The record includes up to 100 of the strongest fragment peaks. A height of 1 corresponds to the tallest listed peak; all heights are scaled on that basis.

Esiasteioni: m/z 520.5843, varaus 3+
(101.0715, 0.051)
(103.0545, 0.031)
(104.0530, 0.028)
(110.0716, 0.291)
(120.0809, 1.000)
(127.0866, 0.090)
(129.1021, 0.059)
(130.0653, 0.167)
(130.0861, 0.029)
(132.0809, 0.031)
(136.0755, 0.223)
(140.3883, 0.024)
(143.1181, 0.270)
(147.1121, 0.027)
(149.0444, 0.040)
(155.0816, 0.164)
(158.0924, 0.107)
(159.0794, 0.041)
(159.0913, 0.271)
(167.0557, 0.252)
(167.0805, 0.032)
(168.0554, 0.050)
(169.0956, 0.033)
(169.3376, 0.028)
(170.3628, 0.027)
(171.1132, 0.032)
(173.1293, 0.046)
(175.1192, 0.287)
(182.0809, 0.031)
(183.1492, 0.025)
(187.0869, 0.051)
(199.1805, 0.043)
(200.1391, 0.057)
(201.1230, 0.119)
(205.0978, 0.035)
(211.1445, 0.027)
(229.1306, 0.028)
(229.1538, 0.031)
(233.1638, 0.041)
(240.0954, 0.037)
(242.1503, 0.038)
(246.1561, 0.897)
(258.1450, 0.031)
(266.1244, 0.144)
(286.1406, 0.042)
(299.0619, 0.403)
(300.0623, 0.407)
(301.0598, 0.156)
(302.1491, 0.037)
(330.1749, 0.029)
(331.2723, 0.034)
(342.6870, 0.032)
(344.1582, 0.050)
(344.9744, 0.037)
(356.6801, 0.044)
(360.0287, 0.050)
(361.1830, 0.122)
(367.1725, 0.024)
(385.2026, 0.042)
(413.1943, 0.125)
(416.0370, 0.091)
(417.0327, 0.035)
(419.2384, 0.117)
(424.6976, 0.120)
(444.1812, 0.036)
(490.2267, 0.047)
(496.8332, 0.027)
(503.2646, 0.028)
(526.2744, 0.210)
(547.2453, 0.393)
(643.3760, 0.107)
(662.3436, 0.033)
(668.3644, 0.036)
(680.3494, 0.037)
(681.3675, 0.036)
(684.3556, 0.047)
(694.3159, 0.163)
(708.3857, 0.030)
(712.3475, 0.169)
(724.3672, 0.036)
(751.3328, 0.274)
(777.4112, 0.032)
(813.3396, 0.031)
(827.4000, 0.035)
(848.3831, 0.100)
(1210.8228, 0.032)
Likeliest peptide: AGHFLWPGFGEN[+0.9840]AR 99%
Modified residues: deamidation on N12; Formula: C73H98N20O19; Calculated mass: 1558.7317 Da; Mass error: -0.4 ppm; Share of listed intensity explained: 57%; Cleavages seen: 11 of 13; Organism: Homo sapiens; Observed mass: 1558.731 Da
Fragment assignments:
101.0715: a2
110.0716: H immonium
120.0809: F immonium
127.0866: internal-PG-CO
155.0816: internal-PG
158.0924: y1-NH3
159.0913: W immonium
175.1192: y1
205.0978: internal-GF
229.1306: y2-NH3
246.1561: y2
266.1244: b3
302.1491: internal-PGF
344.1582: y3-NH3
356.6801: b6++
361.1830: y3
367.1725: y7-H2O++
413.1943: b4
424.6976: y8++
490.2267: y4
526.2744: b5
547.2453: y5
684.3556: a6
694.3159: y6
712.3475: b6
751.3328: y7
848.3831: y8

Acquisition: Sample organism: Homo sapiens. Experimental condition: method: Q Exactive, LC-MS/MS. Fragmentation used: HCD.